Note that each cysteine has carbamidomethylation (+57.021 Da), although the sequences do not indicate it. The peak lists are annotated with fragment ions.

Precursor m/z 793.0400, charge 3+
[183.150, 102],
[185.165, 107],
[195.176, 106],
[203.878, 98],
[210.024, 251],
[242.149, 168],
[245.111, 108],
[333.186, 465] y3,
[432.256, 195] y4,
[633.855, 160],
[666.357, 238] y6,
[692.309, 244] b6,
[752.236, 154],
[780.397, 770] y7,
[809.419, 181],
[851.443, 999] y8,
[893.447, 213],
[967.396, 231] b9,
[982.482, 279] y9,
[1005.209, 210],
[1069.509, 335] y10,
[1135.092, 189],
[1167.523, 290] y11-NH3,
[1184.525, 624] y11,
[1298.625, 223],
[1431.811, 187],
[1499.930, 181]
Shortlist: {"LCDFGVSGMLIDSMANSFVGTR": "90%"}
Modifications: only the fixed ones
Chemical formula: C101H161N27O33S3
Error: +2.9 ppm
Bonds covered: 10 of 21
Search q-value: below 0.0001
Protein's organism: Caenorhabditis elegans
Precursor neutral mass: 2376.098 Da
Order not shown by the fragments: L1-V6, S7-M9, S17-F18, G20-R22

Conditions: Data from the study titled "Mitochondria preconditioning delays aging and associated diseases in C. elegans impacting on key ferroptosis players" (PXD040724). The sample was sourced from Caenorhabditis elegans. The study asks whether mild iron depletion, through frataxin silencing or the iron chelator bipyridine, protects C. elegans against hypoxia-, age- and proteotoxicity-induced neuromuscular decline, possibly by counteracting ferroptosis. Proteomics of worm lysates was used to examine the mechanism. About 4000 worms per sample lysed with a TissueLyser II, in-solution tryptic digestion, micro-SPE clean-up, LC-MS/MS on a Q Exactive. Experimental condition: material: whole worms; extract: tryptic digest of worm lysate. Digestion was done with trypsin. Which instrument? Q Exactive.